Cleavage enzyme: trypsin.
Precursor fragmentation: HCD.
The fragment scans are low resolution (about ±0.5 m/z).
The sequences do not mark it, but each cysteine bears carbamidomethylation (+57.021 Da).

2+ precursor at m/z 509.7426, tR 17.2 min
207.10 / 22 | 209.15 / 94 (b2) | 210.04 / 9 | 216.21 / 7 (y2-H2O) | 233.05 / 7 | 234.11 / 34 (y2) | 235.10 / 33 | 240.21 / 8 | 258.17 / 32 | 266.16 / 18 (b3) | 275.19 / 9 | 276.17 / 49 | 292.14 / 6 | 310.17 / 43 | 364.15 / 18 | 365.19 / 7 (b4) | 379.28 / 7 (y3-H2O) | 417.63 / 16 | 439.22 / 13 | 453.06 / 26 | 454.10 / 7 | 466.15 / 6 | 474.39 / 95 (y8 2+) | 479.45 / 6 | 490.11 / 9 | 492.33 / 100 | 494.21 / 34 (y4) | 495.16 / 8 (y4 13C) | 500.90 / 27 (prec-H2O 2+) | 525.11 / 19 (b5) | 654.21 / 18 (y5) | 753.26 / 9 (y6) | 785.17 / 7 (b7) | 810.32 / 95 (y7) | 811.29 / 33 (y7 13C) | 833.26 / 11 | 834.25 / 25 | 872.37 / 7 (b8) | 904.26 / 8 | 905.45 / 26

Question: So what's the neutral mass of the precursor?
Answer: It is 1017.471 Da, since (m/z − 1.00728) × 2 gives that value.

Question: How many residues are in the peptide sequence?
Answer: The peptide has 9 residues.

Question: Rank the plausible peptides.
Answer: AHGVCPYSK [high]

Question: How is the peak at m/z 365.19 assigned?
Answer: The signal at m/z 365.19 is annotated b4: the first 4 residues (AHGV), charge 1+.

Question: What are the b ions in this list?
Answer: b2, b3, b4, b5, b7 and b8.

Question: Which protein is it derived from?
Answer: Organic hydroperoxide resistance protein OhrA (ohrA, O34762), residues 119 to 127.

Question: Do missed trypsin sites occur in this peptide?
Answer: Zero.